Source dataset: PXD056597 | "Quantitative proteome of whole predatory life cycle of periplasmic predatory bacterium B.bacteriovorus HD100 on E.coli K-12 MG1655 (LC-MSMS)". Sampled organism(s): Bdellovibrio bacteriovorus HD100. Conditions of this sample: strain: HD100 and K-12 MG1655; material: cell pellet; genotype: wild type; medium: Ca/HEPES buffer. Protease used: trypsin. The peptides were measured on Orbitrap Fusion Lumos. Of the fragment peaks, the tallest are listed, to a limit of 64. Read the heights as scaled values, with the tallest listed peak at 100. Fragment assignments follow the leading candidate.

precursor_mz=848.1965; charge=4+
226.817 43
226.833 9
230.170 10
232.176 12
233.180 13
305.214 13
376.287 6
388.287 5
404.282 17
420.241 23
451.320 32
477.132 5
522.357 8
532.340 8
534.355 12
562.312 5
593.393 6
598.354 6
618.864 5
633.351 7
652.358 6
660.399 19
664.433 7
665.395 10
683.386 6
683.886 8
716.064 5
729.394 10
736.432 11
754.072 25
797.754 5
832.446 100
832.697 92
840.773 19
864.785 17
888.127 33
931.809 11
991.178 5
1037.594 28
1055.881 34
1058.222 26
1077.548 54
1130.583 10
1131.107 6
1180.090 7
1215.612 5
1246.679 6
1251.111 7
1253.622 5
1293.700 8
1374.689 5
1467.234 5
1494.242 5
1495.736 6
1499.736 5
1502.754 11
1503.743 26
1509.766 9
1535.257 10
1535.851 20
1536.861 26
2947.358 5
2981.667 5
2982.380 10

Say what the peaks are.
451.320 → y1 +K[+304.2071]
598.354 → y2 +M[+15.9949]
729.394 → y3 +M
1130.583 → y7
420.241 → b1 +[+304.2071]-D
562.312 → b3 +AA
633.351 → b4 +A
618.864 → b7++ +GK[+304.2071]N
683.386 → b8++ +E
754.072 → b13+++
797.754 → b14+++ +M
534.355 → y2-CH4SO
665.395 → y3-CH4SO
736.432 → y4-CH4SO
305.214 → tag ion
683.886 → b8++ isotope

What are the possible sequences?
{"[+304.2071]-DAAAGK[+304.2071]NEMSK[+304.2071]EDMQAAMM[+15.9949]K[+304.2071]": "95%"}
Probable second peptide in the scan: [+304.2071]-VQQPEFAAAK[+304.2071], 2+, precursor 849.00. Ions: y2 522.357, b2 532.340, y3 593.393, b3 660.399, y4 664.433, y7 1037.594, b9 1246.679